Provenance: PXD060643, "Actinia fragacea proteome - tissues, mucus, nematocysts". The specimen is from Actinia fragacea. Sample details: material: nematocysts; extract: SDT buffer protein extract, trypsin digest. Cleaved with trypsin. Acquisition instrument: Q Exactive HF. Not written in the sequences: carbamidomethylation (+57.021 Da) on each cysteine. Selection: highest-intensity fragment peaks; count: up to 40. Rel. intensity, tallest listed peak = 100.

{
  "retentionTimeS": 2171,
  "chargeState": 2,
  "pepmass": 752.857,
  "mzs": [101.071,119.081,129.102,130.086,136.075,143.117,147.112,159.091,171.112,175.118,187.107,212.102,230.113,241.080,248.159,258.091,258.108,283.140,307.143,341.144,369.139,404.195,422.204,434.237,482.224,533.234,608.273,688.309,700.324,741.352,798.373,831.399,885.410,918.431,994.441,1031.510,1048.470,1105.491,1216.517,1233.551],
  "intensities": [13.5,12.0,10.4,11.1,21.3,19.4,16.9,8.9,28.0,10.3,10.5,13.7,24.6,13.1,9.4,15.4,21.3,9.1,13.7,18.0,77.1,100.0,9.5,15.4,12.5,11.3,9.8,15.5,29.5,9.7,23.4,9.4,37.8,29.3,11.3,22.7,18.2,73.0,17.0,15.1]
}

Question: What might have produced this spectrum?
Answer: VATQGYSGGSYWTK (confident, 99%)

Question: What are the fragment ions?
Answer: 147.112 (y1); 248.159 (y2); 434.237 (y3); 741.352 (y6); 798.373 (y7); 885.410 (y8); 1048.470 (y9); 1105.491 (y10); 1233.551 (y11); 171.112 (b2); 129.102 (y1-H2O); 130.086 (y1-NH3); 1216.517 (y11-NH3); 608.273 (y11-H2O^2+); 143.117 (a2); 101.071 (immonium Q); 136.075 (immonium Y); 159.091 (immonium W)